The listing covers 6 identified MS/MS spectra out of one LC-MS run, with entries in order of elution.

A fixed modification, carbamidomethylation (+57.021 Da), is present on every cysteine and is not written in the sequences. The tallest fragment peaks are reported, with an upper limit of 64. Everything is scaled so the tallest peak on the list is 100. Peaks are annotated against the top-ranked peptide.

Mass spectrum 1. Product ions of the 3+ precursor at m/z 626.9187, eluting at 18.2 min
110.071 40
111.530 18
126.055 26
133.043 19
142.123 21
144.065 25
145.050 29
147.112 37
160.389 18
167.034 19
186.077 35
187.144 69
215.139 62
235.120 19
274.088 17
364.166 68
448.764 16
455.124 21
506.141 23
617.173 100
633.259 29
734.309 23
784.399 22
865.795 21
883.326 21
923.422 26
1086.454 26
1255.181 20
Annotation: y1 at 147.112 | y3 at 364.166 | y6 at 633.259 | y7 at 734.309 | y10 at 1086.454 | y15 2+ at 883.326 | b2 at 215.139 | a2 at 187.144 | imm H at 110.071 | imm C(cam) at 133.043
ID: LTCECEHNTTGPDCGK, 0.90

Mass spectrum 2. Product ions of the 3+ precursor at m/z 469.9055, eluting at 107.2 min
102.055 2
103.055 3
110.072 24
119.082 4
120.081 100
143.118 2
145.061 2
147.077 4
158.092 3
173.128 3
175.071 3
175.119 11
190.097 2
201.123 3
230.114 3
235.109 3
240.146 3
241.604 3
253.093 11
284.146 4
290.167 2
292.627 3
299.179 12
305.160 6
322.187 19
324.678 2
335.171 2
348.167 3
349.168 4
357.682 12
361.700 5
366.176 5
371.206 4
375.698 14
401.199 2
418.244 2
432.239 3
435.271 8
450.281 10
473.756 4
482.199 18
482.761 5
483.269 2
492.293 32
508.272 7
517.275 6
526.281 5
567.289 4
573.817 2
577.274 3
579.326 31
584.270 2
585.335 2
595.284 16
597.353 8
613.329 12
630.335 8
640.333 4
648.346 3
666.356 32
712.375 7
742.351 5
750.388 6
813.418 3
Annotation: y1 at 175.119 | y2 at 322.187 | y3 at 435.271 | y4 at 492.293 | y5 at 579.326 | y5 2+ at 290.167 | y6 at 666.356 | y7 at 813.418 | b2 at 230.114 | b4 at 482.199 | b4 2+ at 241.604 | b5 at 595.284 | b6 at 742.351 | y1-NH3 at 158.092 | y2-NH3 at 305.160 | y3-NH3 at 418.244 | y6-H2O at 648.346 | y6-H2O 2+ at 324.678 | b5-H2O at 577.274 | a5 at 567.289 | internal-SG at 145.061 | internal-SS-CO at 147.077 | internal-SS at 175.071 | internal-FS at 235.109 | internal-HD at 253.093 | internal-HDL at 366.176 | imm H at 110.072 | imm F at 120.081
ID: TQHDLFSSGLFR, 0.99
Further peaks fit a co-eluting peptide: VRDIEHLTSLDFFRK [z=4] - b3 at 371.206 | y3 at 450.281 | y4 at 597.353 | b5 at 613.329 | y5 at 712.375 | b6 at 750.388

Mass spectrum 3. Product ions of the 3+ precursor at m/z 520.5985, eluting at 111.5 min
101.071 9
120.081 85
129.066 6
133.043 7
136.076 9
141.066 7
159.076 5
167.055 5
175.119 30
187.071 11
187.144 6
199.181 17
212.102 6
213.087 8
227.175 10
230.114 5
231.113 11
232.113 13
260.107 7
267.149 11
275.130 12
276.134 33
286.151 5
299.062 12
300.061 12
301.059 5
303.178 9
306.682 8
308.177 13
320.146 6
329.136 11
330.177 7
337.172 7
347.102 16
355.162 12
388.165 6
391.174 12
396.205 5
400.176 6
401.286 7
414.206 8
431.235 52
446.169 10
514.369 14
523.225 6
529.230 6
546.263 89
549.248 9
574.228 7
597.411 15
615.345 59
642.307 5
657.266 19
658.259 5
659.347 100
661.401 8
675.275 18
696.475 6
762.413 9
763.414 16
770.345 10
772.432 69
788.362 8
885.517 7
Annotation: y1 at 175.119 | y2 at 303.178 | y3 at 431.235 | y4 at 546.263 | y5 at 659.347 | y5 2+ at 330.177 | y6 at 772.432 | y7 at 885.517 | b2 at 187.071 | b3 at 347.102 | b4 at 446.169 | b5 at 574.228 | b6 at 675.275 | b7 at 788.362 | y2-NH3 at 286.151 | y3-NH3 at 414.206 | b6-H2O at 657.266 | b7-H2O at 770.345 | a2 at 159.076 | internal-LL-CO at 199.181 | internal-QT-H2O at 212.102 | internal-LL at 227.175 | internal-QT at 230.114 | internal-CV-CO at 232.113 | internal-CV at 260.107 | internal-CVQ at 388.165 | imm Q at 101.071 | imm C(cam) at 133.043
ID: ADCVQTLLLDQQR, 0.99

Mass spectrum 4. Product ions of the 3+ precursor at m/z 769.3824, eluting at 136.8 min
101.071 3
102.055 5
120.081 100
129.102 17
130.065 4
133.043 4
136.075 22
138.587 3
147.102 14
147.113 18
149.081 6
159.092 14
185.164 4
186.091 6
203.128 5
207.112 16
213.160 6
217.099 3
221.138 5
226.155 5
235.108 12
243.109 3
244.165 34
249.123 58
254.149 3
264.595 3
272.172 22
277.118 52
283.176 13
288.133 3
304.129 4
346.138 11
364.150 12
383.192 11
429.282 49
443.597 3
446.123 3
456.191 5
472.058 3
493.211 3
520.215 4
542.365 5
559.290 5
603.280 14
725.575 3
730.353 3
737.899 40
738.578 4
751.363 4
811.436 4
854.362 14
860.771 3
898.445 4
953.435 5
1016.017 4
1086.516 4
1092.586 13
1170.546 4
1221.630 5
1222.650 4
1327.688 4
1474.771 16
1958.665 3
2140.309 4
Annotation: y1 at 147.113 | y4 at 429.282 | y5 at 542.365 | y14 2+ at 737.899 | y15 2+ at 811.436 | b2 at 277.118 | b3 at 364.150 | y1-H2O at 129.102 | b3-H2O at 346.138 | b4-H2O at 493.211 | a2 at 249.123 | internal-VL-CO at 185.164 | internal-SF-CO at 207.112 | internal-VL at 213.160 | internal-SF-H2O at 217.099 | internal-SF at 235.108 | internal-PGV at 254.149 | internal-PGK at 283.176 | internal-PGVE at 383.192 | imm E at 102.055 | imm F at 120.081 | imm Y at 136.075
ID: FESFSSFPGVESSYNVLPGKK, 0.90

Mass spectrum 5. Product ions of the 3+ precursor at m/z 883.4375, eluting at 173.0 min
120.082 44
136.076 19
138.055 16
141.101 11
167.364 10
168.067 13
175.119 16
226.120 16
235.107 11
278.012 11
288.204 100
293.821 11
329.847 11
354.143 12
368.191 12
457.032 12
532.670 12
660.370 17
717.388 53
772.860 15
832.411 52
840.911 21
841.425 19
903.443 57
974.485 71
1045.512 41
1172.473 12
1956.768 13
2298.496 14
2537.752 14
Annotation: y1 at 175.119 | y2 at 288.204 | y6 at 660.370 | y7 at 717.388 | y8 at 832.411 | y9 at 903.443 | y10 at 974.485 | y11 at 1045.512 | y20 2+ at 840.911 | b2 at 235.107 | imm F at 120.082
ID: FSLFGLSSEPGGGAAGPAAAADGGTVDLR, 0.90

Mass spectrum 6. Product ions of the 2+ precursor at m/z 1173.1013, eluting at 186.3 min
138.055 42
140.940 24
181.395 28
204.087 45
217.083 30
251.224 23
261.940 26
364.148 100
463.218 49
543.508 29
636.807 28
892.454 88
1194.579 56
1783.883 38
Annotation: y10 at 1194.579 | y15 at 1783.883 | y15 2+ at 892.454 | b2 at 217.083 | b3 at 364.148 | b4 at 463.218
ID: SEFVVPHLELPSWLTTGNYR, 0.90

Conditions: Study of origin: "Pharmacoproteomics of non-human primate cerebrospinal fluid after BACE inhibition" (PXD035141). In terms of species, the sample is from Macaca mulatta. Pharmacoproteomics of rhesus macaque cerebrospinal fluid after a single oral dose of the BACE inhibitor MBI-4 or vehicle, to find in vivo BACE1 substrates. CSF was sampled before dosing and at 12 and 24 h after dosing, with three animals per dose level. Conditions of this sample: material: cerebrospinal fluid. Cleaved with trypsin. MS instrument: Q Exactive | fragmentation: HCD.